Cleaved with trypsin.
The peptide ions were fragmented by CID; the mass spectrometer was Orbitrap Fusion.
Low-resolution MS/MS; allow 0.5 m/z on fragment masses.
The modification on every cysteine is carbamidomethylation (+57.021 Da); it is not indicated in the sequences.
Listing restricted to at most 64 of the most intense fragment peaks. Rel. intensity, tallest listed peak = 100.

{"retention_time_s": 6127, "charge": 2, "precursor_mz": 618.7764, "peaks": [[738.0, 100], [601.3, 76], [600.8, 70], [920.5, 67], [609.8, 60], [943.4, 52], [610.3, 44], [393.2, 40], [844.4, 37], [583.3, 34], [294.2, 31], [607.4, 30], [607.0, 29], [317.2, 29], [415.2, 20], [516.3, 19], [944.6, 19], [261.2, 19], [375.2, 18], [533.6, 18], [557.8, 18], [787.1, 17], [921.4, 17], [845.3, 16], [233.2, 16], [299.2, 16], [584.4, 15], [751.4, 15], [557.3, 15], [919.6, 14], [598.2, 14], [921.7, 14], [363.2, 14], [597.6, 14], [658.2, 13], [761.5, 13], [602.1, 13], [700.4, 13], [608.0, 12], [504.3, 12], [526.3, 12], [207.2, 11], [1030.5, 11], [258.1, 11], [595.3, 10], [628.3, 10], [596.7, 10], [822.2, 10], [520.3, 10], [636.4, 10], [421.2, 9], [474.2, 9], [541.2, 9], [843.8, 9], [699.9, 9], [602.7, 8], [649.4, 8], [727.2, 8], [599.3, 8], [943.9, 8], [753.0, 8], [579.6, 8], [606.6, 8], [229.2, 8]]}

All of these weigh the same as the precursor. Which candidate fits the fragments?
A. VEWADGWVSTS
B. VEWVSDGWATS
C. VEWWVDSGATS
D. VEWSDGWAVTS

Selected: A, VEWADGWVSTS. b and y ion matches: 14 for A, 7 for B, 8 for C and 5 for D.

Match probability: 0.99
Matched peaks: 207.2 [y2] | 229.2 [b2] | 294.2 [y3] | 375.2 [y4-H2O] | 393.2 [y4] | 415.2 [b3] | 583.3 [b5-H2O] | 584.4 [b5-H2O iso1] | 601.3 [b5] | 609.8 [p-H2O++] | 636.4 [y6] | 751.4 [y7] | 844.4 [b7] | 845.3 [b7 iso1] | 943.4 [b8] | 1030.5 [b9]